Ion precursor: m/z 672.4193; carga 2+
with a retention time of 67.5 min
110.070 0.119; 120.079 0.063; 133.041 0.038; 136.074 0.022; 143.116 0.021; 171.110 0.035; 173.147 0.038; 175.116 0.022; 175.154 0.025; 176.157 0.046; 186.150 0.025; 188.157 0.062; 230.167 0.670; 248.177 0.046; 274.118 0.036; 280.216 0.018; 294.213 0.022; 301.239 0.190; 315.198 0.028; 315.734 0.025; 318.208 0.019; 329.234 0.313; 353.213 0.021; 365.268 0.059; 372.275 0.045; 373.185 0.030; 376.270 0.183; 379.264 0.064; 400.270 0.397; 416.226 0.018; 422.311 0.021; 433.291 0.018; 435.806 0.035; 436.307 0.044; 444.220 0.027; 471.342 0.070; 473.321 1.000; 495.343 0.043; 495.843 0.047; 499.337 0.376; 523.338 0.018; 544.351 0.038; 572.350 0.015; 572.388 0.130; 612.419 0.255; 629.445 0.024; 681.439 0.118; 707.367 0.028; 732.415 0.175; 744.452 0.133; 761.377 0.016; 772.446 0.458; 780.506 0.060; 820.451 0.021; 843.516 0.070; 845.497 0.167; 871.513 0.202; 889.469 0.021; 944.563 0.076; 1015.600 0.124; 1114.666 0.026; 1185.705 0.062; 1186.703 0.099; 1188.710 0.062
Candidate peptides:
#1 (tmt)-VAVLC(cam)VPK(tmt) (firm)
Modifications: a TMT 6/10/11-plex tag on the N-terminus, carbamidomethylation on C5 and a TMT 6/10/11-plex tag on K8
Chemical formula: C56[13C]8H112N12[15N]2O14S
Calculated monoisotopic mass: 1342.8412 Da
Share of listed intensity explained: 77%
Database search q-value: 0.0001
Protein: FAST kinase domain-containing protein 2, mitochondrial (Fastkd2, Q922E6)
Residues whose order the peaks leave open: none
Annotation:
110.070 0.119 [none]; 120.079 0.063 [none]; 133.041 0.038 [immonium C(cam)]; 136.074 0.022 [none]; 143.116 0.021 [AV-CO internal]; 171.110 0.035 [AV internal]; 173.147 0.038 [none]; 175.116 0.022 [none]; 175.154 0.025 [none]; 176.157 0.046 [none]; 186.150 0.025 [none]; 188.157 0.062 [none]; 230.167 0.670 [tag ion]; 248.177 0.046 [none]; 274.118 0.036 [LC(cam) internal]; 280.216 0.018 [none]; 294.213 0.022 [none]; 301.239 0.190 [a1]; 315.198 0.028 [none]; 315.734 0.025 [none]; 318.208 0.019 [none]; 329.234 0.313 [b1]; 353.213 0.021 [none]; 365.268 0.059 [none]; 372.275 0.045 [a2]; 373.185 0.030 [VLC(cam) internal]; 376.270 0.183 [y1]; 379.264 0.064 [none]; 400.270 0.397 [b2]; 416.226 0.018 [none]; 422.311 0.021 [none]; 433.291 0.018 [none]; 435.806 0.035 [none]; 436.307 0.044 [none]; 444.220 0.027 [AVLC(cam) internal]; 471.342 0.070 [a3]; 473.321 1.000 [y2]; 495.343 0.043 [none]; 495.843 0.047 [none]; 499.337 0.376 [b3]; 523.338 0.018 [none]; 544.351 0.038 [none]; 572.350 0.015 [none]; 572.388 0.130 [y3]; 612.419 0.255 [b4]; 629.445 0.024 [none]; 681.439 0.118 [none]; 707.367 0.028 [none]; 732.415 0.175 [y4]; 744.452 0.133 [a5]; 761.377 0.016 [none]; 772.446 0.458 [b5]; 780.506 0.060 [none]; 820.451 0.021 [none]; 843.516 0.070 [a6]; 845.497 0.167 [y5]; 871.513 0.202 [b6]; 889.469 0.021 [none]; 944.563 0.076 [y6]; 1015.600 0.124 [y7]; 1114.666 0.026 [none]; 1185.705 0.062 [none]; 1186.703 0.099 [none]; 1188.710 0.062 [none]

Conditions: This sample is of Mus musculus origin. The sample: run type: fraction series; material: striatum; mixed conditions: vehicle + L-dopa and sitagliptin + L-dopa; fraction: fraction 01. The protease here was trypsin. Spectra from Orbitrap Exploris 240, fragmentation method HCD.